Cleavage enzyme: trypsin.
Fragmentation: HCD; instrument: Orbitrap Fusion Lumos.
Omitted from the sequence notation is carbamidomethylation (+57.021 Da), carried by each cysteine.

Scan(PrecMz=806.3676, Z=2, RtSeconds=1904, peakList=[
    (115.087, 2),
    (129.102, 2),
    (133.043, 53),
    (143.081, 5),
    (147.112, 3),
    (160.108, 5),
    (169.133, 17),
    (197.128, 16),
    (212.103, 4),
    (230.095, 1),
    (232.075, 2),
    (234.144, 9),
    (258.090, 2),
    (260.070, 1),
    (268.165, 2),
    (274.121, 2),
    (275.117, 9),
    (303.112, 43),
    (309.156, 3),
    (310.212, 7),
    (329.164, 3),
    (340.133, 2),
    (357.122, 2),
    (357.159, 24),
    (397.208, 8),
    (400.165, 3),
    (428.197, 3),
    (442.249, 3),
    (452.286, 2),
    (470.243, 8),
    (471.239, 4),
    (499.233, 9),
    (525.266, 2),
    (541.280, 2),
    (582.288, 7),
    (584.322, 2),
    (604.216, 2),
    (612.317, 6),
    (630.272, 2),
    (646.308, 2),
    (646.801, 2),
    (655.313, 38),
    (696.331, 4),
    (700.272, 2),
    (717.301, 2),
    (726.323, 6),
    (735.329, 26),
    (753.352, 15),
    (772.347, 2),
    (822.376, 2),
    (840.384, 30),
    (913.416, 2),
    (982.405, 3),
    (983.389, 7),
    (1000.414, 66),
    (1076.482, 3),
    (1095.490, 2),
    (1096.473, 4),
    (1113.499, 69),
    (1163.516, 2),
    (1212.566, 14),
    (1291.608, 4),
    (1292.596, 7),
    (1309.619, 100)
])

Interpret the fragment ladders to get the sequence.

At charge 2+, a precursor m/z of 806.3676 gives a neutral mass of 1610.721 Da.

The y-ion series, read from the C-terminus, with a start of 19.018 (water plus a proton):
y1 147.112: +128.094 = K
y2 234.144: +87.032 = S
y3 397.208: +163.064 = Y
y4 525.266: +128.058 = Q
y5 582.288: +57.022 = G
y6 696.331: +114.043 = N
y7 753.352: +57.021 = G
y8 840.384: +87.032 = S
y9 1000.414: +160.030 = C(+57.02)
y10 1113.499: +113.085 = L/I
y11 1212.566: +99.067 = V
y12 1309.619: +97.053 = P
From the end of the y ladder to the whole peptide (MH+): 302.11 = a gap, left open

b ladder (N-terminus first), start = proton (1.007):
b2 143.081: +142.074 = possibly A + A
b3 303.112: +160.031 = C(+57.02)
b4 400.165: +97.053 = P
b5 499.233: +99.068 = V
b6 612.317: +113.084 = L/I
b7 772.347: +160.030 = C(+57.02)

Combined: [142.074]CPVLCSGNGQYSK. These steps give only the mass of each gap. Any L could be I.

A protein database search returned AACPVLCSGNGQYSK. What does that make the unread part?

142.074: AA, 142.074 by calculation
The whole peptide comes to 1610.718 Da, against 1610.721 measured.

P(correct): 99%
Ion assignments:
  115.087 a2
  129.102 y1-H2O
  133.043 C(cam) immonium
  143.081 b2
  147.112 y1
  169.133 PV-CO internal
  197.128 PV internal
  230.095 CP-CO internal
  232.075 AC internal
  234.144 y2
  258.090 CP internal
  274.121 LC internal
  275.117 a3
  303.112 b3
  310.212 PVL internal
  357.159 CPV internal
  397.208 y3
  400.165 b4
  428.197 ACPV internal
  470.243 CPVL internal
  471.239 a5
  499.233 b5
  525.266 y4
  582.288 y5
  584.322 a6
  612.317 b6
  646.308 y12-H2O^2
  646.801 y12-NH3^2
  655.313 y12^2
  696.331 y6
  726.323 y13-H2O^2
  735.329 y13^2
  753.352 y7
  772.347 b7
  822.376 y8-H2O
  840.384 y8
  982.405 y9-H2O
  983.389 y9-NH3
  1000.414 y9
  1095.490 y10-H2O
  1096.473 y10-NH3
  1113.499 y10
  1212.566 y11
  1291.608 y12-H2O
  1292.596 y12-NH3
  1309.619 y12